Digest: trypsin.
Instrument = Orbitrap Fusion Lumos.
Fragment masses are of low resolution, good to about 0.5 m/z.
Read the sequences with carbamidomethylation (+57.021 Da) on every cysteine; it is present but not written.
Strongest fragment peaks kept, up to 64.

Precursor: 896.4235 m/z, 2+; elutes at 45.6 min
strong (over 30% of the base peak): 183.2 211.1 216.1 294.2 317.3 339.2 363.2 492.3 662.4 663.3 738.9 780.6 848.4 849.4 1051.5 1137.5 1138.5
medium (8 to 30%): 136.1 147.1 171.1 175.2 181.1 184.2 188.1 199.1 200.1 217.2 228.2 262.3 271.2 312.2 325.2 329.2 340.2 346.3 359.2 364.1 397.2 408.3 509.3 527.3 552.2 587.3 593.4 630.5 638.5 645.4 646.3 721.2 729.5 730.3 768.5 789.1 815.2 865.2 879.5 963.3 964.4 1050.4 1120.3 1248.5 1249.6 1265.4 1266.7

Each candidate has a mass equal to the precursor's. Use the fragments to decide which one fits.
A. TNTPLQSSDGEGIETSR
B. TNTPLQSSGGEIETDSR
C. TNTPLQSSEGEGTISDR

TNTPLQSSDGEGIETSR, option A.

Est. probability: 0.99
Annotated peaks: 175.2 -> y1; 262.3 -> y2; 363.2 -> y3; 492.3 -> y4; 662.4 -> y6; 848.4 -> y8; 1050.4 -> y10; 1137.5 -> y11; 789.1 -> y15^2; 216.1 -> b2; 317.3 -> b3; 527.3 -> b5; 346.3 -> y3-NH3; 645.4 -> y6-NH3; 199.1 -> b2-NH3; 397.2 -> b4-NH3; 509.3 -> b5-H2O; 638.5 -> b6-NH3; 188.1 -> a2; 364.1 -> y3 isotope